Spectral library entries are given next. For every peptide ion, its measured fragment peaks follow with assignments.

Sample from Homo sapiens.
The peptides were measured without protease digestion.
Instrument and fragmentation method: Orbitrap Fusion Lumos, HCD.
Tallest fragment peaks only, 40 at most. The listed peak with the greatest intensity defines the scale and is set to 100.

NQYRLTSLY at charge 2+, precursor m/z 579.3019
120.081(51)
129.102(64)
132.077(14)
136.076(88) = immonium Y
157.134(15)
159.113(12)
165.055(37)
166.087(23)
173.092(12)
173.128(13) = internal-SL-CO
178.215(20)
182.081(100) = y1
184.073(13)
187.108(25)
201.123(16) = internal-SL
208.987(13)
215.139(15) = internal-LT
226.082(16) = b2-NH3
229.117(19)
243.109(23) = b2
295.167(15) = y2
363.119(13)
390.954(12)
415.098(15)
475.138(24)
502.402(14)
546.849(40)
564.806(27)
588.701(15)
675.360(14) = b5
736.419(14)
776.404(18) = b6
845.426(25) = b7-H2O
863.435(71) = b7
904.449(20)
915.493(65) = y7
948.523(43) = a8
971.511(27)
976.522(56) = b8
1053.534(21)
How sure: 99%

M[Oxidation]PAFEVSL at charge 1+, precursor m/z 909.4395
120.081(41) = immonium F
136.076(35)
178.217(26)
181.097(32) = b2-CH4SO
212.103(14)
219.113(25)
225.098(12)
234.123(21)
245.095(100) = b2
252.134(44) = b3-CH4SO
277.118(34)
292.129(16)
298.122(18)
316.132(76) = b3
316.166(23) = internal-PAF
326.149(54)
348.156(13) = internal-AFE
354.143(18)
371.208(16)
376.186(19) = internal-FEV
399.202(27) = b4-CH4SO
435.206(28) = a4
445.209(55) = internal-PAFE
455.193(12)
463.201(48) = b4
483.187(40)
500.249(20)
528.245(54) = b5-CH4SO
544.279(14) = internal-PAFEV
574.234(18) = b5-H2O
589.199(20)
592.241(59) = b5
599.321(29)
627.314(46) = b6-CH4SO
663.317(22) = a6
677.266(28)
691.311(30) = b6
788.298(21)
805.320(22)
845.441(15) = precursor-CH4SO
How sure: 99%

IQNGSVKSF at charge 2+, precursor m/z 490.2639
120.081(20) = immonium F
129.102(43)
131.118(22)
136.076(14)
152.057(10)
166.087(10) = y1
178.217(10)
182.081(7)
185.092(7)
203.103(100)
225.123(16) = b2-NH3
228.171(8)
241.093(14)
242.150(36) = b2
253.118(13) = y2
282.138(8)
338.680(14)
340.162(16)
348.197(10)
357.203(6)
381.213(24) = y3
384.718(7)
424.717(19) = y8-H2O^2+
458.252(8)
473.156(6)
480.283(7) = y4
563.269(21)
573.299(11)
624.336(15) = y6
630.329(9)
643.295(7)
676.354(6)
713.399(28)
721.355(8) = y7-NH3
724.448(8)
738.378(56) = y7
777.396(28)
849.409(19) = y8-NH3
866.438(8) = y8
868.504(8)
How sure: 99%

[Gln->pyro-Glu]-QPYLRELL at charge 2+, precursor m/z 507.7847
120.081(37)
129.102(10)
132.102(50) = y1
133.065(40)
133.086(11)
136.076(64) = immonium Y
145.065(7)
152.057(8)
163.039(13)
163.075(63)
165.055(7)
178.214(9)
178.221(14)
181.097(16) = a2
183.149(9)
209.082(8)
209.092(30) = b2
239.971(19)
245.186(9) = y2
286.151(19) = internal-RE
297.133(9)
311.866(8)
344.162(9) = a3
420.994(11)
435.204(18)
440.686(11)
442.432(9)
473.144(14)
491.156(18)
530.330(46) = y4
562.296(12) = internal-YLRE
641.339(37) = b5
643.414(30) = y5
742.389(29) = a6
769.317(18)
770.383(100) = b6
788.354(10)
806.477(37) = y6
855.470(53) = a7
883.467(55) = b7
How sure: 99%